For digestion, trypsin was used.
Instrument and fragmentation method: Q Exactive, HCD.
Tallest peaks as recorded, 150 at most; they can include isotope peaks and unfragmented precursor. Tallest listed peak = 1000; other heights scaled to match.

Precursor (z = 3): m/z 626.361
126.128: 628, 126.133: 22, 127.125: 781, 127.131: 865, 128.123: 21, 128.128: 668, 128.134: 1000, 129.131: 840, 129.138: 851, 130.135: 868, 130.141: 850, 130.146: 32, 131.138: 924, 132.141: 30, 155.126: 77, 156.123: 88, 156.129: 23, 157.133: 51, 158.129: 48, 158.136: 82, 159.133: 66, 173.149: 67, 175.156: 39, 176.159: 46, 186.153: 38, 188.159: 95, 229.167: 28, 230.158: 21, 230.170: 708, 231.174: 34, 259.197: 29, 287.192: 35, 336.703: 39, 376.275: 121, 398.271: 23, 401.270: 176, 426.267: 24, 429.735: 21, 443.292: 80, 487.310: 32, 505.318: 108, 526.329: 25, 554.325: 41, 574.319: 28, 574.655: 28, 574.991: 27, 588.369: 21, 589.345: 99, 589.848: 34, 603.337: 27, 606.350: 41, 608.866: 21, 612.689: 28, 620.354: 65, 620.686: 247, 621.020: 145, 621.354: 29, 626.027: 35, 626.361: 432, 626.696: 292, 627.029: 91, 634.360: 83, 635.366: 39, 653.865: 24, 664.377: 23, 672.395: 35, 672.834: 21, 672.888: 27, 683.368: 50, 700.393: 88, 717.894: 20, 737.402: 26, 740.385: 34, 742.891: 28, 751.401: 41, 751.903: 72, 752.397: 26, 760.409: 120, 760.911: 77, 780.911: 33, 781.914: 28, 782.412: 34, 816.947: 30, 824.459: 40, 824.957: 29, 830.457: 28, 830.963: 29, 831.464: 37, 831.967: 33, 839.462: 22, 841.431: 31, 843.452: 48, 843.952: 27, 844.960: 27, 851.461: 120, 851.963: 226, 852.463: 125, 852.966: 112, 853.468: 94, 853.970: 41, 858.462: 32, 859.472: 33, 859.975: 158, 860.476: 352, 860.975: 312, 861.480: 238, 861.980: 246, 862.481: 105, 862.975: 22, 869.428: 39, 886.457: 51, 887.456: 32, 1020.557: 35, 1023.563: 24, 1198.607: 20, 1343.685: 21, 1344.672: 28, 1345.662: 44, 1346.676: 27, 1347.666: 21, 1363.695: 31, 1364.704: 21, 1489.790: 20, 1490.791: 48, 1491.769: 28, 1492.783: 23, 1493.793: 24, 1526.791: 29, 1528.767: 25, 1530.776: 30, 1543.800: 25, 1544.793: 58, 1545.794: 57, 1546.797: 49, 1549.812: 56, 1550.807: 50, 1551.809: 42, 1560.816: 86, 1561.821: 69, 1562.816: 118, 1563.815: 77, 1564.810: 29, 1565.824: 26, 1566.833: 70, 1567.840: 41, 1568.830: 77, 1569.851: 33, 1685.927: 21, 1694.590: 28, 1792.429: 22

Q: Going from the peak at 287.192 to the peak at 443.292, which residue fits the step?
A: It works out to 156.100, which fits arginine (R) (residue mass 156.101).

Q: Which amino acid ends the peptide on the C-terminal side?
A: Lysine (K)

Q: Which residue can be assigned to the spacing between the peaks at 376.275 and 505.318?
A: Between the peaks lies a gap of 129.043, matching glutamate (E), for which the residue mass is 129.043.

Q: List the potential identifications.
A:
1. [TMT6plex]-GRQEGEK[TMT6plex]EEK[TMT6plex], very high, 99%

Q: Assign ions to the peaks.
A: 126.128 tag reporter | 126.133 tag reporter | 127.125 tag reporter | 127.131 tag reporter | 128.123 tag reporter | 128.128 tag reporter | 128.134 tag reporter | 129.131 tag reporter | 129.138 tag reporter | 130.135 tag reporter | 130.141 tag reporter | 130.146 tag reporter | 131.138 tag reporter | 132.141 tag reporter isotope | 230.170 cleaved tag | 231.174 cleaved tag isotope | 259.197 a(1) | 287.192 b(1) | 376.275 y(1) | 426.267 b(2)-NH3 | 443.292 b(2) | 487.310 y(2)-H2O | 505.318 y(2) | 554.325 b(3)-NH3 | 589.345 y(6)(2+) | 589.848 y(6)(2+) isotope | 620.354 p-H2O(3+) | 620.686 p-NH3(3+) | 621.020 p-NH3(3+) isotope | 621.354 p-NH3(3+) 2nd isotope | 626.361 p(3+) | 626.696 p(3+) isotope | 627.029 p(3+) 2nd isotope | 634.360 y(3) | 635.366 y(3) isotope | 653.865 y(7)(2+) | 672.395 a(4) | 683.368 b(4)-NH3 | 700.393 b(4) | 717.894 y(8)(2+) | 740.385 b(5)-NH3 | 742.891 b(9)-NH3(2+) | 751.401 b(9)(2+) | 751.903 b(9)(2+) isotope | 752.397 b(9)(2+) 2nd isotope | 858.462 a(6) | 859.472 a(6) isotope | 869.428 b(6)-NH3 | 886.457 b(6) | 887.456 b(6) isotope

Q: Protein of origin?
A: Convicilin (CVCA, P13915, Pisum sativum), residues 45 to 54; it is shared, with other genes numbering 5.

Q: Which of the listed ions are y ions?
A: y1, y2, y3, y6, y7 and y8.